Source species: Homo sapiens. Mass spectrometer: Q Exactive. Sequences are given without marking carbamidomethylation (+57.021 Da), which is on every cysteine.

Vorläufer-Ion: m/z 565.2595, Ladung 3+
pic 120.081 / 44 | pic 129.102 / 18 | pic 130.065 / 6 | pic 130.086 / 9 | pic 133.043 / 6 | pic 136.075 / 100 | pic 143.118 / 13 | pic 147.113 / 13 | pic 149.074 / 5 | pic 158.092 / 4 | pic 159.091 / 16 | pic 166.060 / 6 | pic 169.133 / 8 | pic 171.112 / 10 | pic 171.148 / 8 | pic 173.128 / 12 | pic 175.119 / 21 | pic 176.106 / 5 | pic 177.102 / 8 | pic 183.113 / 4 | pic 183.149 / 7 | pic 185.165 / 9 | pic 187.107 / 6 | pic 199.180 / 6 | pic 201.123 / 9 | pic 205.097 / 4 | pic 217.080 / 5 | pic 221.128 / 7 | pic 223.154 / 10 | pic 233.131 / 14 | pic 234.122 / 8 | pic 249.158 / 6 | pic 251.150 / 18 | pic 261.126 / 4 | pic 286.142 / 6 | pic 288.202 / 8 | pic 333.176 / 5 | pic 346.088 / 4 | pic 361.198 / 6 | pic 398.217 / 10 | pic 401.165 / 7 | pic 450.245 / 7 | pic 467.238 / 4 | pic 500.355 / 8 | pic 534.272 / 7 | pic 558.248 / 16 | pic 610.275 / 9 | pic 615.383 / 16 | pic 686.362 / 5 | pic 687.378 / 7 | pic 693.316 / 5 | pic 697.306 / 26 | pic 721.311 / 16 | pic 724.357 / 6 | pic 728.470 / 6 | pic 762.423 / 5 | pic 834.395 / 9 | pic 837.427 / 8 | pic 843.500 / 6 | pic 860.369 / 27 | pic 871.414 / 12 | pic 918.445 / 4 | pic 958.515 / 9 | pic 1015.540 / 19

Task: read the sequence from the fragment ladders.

For precursor m/z 565.2595 and charge 3+: neutral mass 1692.757 Da.

y series | from C-terminus | start H2O + H+ (19.018):
y1 175.119: +156.101 = R
y3 450.245: +275.126 = a mass that would fit F + Q, or K + M(+15.99)
y4 610.275: +160.030 = C(+57.02)
y5 697.306: +87.031 = S
y6 860.369: +163.063 = Y
Remainder from the last y ion to MH+: 833.39 = a gap (residues unknown)

b ions in order from the N-terminus, measured from a proton (1.007):
b2 251.150: +250.143 = a mass that would fit H + L/I
b3 398.217: +147.067 = F
b4 558.248: +160.031 = C(+57.02)
b5 721.311: +163.063 = Y
b6 834.395: +113.084 = L/I

Reading, N- to C-terminus: <250.143>FCYLYSC<275.126>R (unresolved stretches are given as masses). Any L could be I.

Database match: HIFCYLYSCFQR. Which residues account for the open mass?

The gap of 250.143 is HI, calculated 250.143.
The gap of 275.126 is FQ, calculated 275.127.
The peptide's calculated mass is 1692.754 Da.

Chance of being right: 99%
Labelled peaks:
175.119,y(1)
450.245,y(3)
610.275,y(4)
697.306,y(5)
860.369,y(6)
251.150,b(2)
398.217,b(3)
558.248,b(4)
721.311,b(5)
834.395,b(6)
158.092,y(1)-NH3
223.154,a(2)
693.316,a(5)
120.081,F immonium
133.043,C(cam) immonium
136.075,Y immonium